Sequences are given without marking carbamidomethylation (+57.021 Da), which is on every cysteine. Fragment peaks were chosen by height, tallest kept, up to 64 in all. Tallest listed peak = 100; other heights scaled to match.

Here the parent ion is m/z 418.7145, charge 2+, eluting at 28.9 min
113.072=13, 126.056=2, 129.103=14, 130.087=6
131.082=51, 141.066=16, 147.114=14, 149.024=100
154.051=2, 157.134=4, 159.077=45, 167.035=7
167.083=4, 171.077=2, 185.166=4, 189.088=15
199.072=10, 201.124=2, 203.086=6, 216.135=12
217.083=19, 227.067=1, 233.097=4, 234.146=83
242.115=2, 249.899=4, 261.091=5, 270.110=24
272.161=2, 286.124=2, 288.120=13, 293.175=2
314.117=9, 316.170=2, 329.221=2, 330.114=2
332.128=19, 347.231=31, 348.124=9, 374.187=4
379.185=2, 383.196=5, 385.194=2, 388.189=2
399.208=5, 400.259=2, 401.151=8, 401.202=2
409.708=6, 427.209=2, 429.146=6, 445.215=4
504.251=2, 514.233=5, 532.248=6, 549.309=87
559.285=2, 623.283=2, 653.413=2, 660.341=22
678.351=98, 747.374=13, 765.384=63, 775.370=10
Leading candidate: ASEMAISK
Assignment confidence: high, 99%
Chemical formula: C34H61N9O13S | Precursor error: +4.2 ppm | Intensity explained: 79% | Neutral mass: 835.414 Da | Order not fixed by the main ion series: M4-A5
Explained peaks: 678.35 -> y6+, 549.31 -> y5+, 234.15 -> y2+, 765.38 -> y7+, 131.08 -> a2+, 159.08 -> b2+, 347.23 -> y3+, 270.11 -> b3-H2O+, 660.34 -> y6-H2O+, 217.08 -> int. SE, 332.13 -> int. EMA, 141.07 -> b2-H2O+, 189.09 -> int. SE-CO, 129.10 -> y1-H2O+, 147.11 -> y1+, 747.37 -> y7-H2O+, 288.12 -> b3+, 216.14 -> y2-H2O+, 199.07 -> int. SE-H2O, 348.12 -> int. SEM, 314.12 -> int. EMA-H2O, 401.15 -> b4-H2O+, 130.09 -> y1-NH3+, 203.09 -> int. MA, 409.71 -> p-H2O++, 383.20 -> y7++, 261.09 -> int. EM, 374.19 -> y7-H2O++, 445.22 -> int. EMAI, 233.10 -> int. EM-CO, 316.17 -> int. MAI, 272.16 -> int. AIS, 201.12 -> y4-NH3++, 330.11 -> int. SEM-H2O, 400.26 -> y4-H2O+, 329.22 -> y3-H2O+

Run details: Source species: Homo sapiens. Acquired with HCD fragmentation.